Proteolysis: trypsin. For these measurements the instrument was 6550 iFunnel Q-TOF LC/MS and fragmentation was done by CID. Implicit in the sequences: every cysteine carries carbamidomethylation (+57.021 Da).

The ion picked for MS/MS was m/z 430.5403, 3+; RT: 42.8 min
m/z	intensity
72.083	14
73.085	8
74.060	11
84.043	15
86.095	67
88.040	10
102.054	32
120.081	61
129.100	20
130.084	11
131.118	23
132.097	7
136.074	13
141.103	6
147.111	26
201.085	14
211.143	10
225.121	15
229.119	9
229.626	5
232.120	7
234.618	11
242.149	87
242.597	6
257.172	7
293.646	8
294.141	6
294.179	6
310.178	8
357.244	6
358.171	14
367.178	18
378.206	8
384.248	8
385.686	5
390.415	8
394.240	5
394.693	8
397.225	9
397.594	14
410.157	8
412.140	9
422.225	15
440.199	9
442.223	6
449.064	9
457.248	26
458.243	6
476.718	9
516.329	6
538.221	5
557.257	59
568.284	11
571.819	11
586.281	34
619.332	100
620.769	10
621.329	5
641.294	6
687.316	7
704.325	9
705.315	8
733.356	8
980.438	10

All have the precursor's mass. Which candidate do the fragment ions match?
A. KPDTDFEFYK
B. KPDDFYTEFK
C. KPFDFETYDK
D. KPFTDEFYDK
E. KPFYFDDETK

Answer: A
Matched fragment ions of the b and y series: 12 for A, 3 for B, 2 for C, 2 for D and 2 for E.

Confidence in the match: near certain
Labelled peaks: 147.111 y1; 74.060 y1 2+; 310.178 y2; 457.248 y3; 586.281 y4; 293.646 y4 2+; 733.356 y5; 367.178 y5 2+; 442.223 b4; 557.257 b5; 704.325 b6; 980.438 b8; 568.284 y4-H2O; 358.171 y5-H2O 2+; 84.043 imm(E-H2O); 88.040 imm(D); 102.054 imm(E); 120.081 imm(F); 136.074 imm(Y)